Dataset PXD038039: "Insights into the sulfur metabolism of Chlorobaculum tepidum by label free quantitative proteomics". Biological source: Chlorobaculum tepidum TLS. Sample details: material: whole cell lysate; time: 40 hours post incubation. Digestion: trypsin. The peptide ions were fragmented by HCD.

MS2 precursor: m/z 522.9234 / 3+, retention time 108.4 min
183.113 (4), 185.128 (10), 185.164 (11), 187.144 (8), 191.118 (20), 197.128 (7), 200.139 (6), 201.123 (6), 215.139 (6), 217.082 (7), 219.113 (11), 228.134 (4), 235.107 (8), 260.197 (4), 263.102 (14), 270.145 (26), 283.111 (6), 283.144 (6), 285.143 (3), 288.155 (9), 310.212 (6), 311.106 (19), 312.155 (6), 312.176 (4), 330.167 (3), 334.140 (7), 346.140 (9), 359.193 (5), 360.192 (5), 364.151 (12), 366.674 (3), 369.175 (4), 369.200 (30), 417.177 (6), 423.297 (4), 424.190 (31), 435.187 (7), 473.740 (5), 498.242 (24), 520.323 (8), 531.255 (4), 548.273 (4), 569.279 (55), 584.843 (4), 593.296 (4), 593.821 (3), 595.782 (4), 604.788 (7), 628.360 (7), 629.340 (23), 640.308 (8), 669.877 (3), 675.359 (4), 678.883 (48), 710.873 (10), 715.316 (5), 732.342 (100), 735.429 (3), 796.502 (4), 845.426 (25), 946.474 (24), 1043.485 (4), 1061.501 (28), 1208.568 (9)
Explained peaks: 312.176 = y2 +HR | 369.200 = y3 +G | 498.242 = y4 +E | 569.279 = y5 +A | 285.143 = y5^2 | 732.342 = y6 +Y | 366.674 = y6^2 | 845.426 = y7 +L | 946.474 = y8 +T | 473.740 = y8^2 | 1061.501 = y9 +D | 531.255 = y9^2 | 1208.568 = y10 +F | 604.788 = y10^2 | 640.308 = y11^2 +A | 288.155 = b3 +SSL | 359.193 = b4 +A | 715.316 = y6-NH3 | 1043.485 = y9-H2O | 595.782 = y10-H2O^2 | 270.145 = b3-H2O | 183.113 = internal SL-H2O | 185.128 = internal LA | 187.144 = internal TL-CO | 191.118 = internal AF-CO | 197.128 = internal TL-H2O | 201.123 = internal SL | 215.139 = internal TL | 217.082 = internal DT | 219.113 = internal AF | 235.107 = internal YA | 263.102 = internal FD | 312.155 = internal DTL-H2O | 330.167 = internal DTL | 334.140 = internal AFD | 346.140 = internal FDT-H2O | 364.151 = internal FDT | 435.187 = internal AFDT
Candidate: SSLAFDTLYAEGHR - 0.99
Modified residues: none
Error: +0.6 ppm
Matched intensity: 69%
Backbone bonds with an ion: 10 of 13
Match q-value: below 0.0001
Protein match: UvrABC system protein A (uvrA2, Q8KF05)
Position in protein: 34-47
Protein's organism: Chlorobaculum tepidum
Order not fixed by the main ion series: S1-L3, H13-R14